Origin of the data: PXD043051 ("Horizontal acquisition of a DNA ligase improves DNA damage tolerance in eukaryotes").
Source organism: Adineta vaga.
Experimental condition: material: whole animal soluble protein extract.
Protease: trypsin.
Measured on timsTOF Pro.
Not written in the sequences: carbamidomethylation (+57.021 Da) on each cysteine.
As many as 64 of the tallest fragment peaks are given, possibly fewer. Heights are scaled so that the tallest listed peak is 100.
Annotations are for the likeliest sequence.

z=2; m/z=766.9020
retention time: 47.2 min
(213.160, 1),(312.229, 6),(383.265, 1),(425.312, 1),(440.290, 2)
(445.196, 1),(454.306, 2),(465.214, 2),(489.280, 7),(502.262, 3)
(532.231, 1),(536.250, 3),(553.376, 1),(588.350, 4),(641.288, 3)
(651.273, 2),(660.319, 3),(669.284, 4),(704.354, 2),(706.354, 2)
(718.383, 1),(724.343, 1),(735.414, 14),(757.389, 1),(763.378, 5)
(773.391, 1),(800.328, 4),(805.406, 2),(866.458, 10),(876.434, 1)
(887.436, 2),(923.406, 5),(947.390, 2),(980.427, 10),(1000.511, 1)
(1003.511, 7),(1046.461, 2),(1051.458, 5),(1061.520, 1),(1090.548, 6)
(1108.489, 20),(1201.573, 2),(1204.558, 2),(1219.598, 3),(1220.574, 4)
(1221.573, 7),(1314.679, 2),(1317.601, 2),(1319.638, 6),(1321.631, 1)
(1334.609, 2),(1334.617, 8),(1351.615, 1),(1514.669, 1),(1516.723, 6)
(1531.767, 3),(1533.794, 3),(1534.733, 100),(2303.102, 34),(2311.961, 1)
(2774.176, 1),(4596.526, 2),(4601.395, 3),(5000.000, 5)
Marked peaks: y4 (465.214) | y5 (536.250) | y7 (706.354) | y8 (763.378) | y9 (923.406) | y10 (980.427) | y11 (1051.458) | y12 (1108.489) | y13 (1221.573) | b2 (213.160) | b3 (312.229) | b4 (425.312) | b6 (553.376) | y13-NH3 (1204.558) | b10-H2O (866.458)
Putative peptide: LVVIGAGCGGLACASK, 99%
Monoisotopic mass: 1531.7851 Da
Error: +2.9 ppm
Intensity explained: 23%
Backbone bonds with an ion: 10 of 15
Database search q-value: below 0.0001
Neutral mass: 1531.789 Da
Probable second peptide in the scan: SIDESHMFVSINR/2 at m/z 767.87, with b4 (445.196) | y4 (489.280) | y5 (588.350) | b6 (669.284) | y6 (735.414) | b7 (800.328) | b8 (947.390) | y8 (1003.511) | b9 (1046.461) | y9 (1090.548) | y10 (1219.598) | y11 (1334.617)